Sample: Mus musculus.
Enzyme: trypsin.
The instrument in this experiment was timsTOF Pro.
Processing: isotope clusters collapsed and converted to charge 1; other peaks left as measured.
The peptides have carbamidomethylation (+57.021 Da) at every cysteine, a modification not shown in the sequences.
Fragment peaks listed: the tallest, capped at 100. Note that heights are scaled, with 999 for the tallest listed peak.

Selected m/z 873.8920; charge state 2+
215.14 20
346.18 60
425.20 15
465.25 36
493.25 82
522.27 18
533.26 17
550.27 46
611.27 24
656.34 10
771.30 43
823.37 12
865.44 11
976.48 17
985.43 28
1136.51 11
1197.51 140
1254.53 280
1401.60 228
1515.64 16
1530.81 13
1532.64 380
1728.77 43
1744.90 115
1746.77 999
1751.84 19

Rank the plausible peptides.
TIMFGPDK[hydroxyisobutyryl]CGEDYK
Posterior probability: 90%

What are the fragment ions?
215.14 b2, 346.18 b3, 425.20 y3, 465.25 a4, 493.25 b4, 522.27 a5, 550.27 b5, 611.27 y5, 771.30 y6, 823.37 y13++, 976.48 b8, 985.43 y7, 1136.51 b9, 1197.51 y9, 1254.53 y10, 1401.60 y11, 1532.64 y12, 1746.77 precursor

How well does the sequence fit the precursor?
+3.1 ppm, based on a calculated m/z of 873.8893.

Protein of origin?
Calnexin (Canx, P35564), residues 187 to 200; the same sequence is also encoded elsewhere (other genes: 1).

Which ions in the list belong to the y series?
y3, y5, y6, y7, y9, y10, y11, y12 and y13.